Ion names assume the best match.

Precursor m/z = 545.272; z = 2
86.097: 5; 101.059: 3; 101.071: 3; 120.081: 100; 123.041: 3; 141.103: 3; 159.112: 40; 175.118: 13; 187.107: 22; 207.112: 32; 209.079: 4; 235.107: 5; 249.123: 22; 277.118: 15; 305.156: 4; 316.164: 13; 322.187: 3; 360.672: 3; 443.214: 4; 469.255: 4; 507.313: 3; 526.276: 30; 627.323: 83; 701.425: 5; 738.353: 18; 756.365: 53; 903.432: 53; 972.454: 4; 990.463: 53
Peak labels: [(175.12, "y1+ +R"), (322.19, "y2+ +F"), (469.26, "y3+ +F"), (526.28, "y4+ +G"), (627.32, "y5+ +T"), (756.37, "y6+ +E"), (903.43, "y7+ +F"), (990.46, "y8+ +S"), (187.11, "b2+ +VS"), (305.16, "y2-NH3+"), (738.35, "y6-H2O+"), (443.21, "y7-H2O++"), (972.45, "y8-H2O+"), (316.16, "b3-H2O+"), (159.11, "a2+"), (207.11, "SF-CO internal"), (235.11, "SF internal"), (249.12, "FE-CO internal"), (277.12, "FE internal"), (120.08, "imm(F)")]
Sequences that fit:
* VSFETGFFR 99%
PTMs: none | Monoisotopic mass: 1088.5291 Da | Backbone bonds with an ion: 8 of 8 | Protein: ornithine carbamoyltransferase (CHLRE_12g489700v5, A8ILJ9) | Location: 114-122 | Precursor neutral mass: 1088.529 Da | Order not shown by the fragments: none

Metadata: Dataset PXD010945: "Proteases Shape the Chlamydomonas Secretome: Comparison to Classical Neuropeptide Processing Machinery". The biological material was derived from Chlamydomonas reinhardtii. Recorded for this sample: material: soluble secretome of mating gametes; extract: SDS-PAGE gel slice, tryptic digest. enzyme=trypsin. Spectra were acquired on Orbitrap Fusion.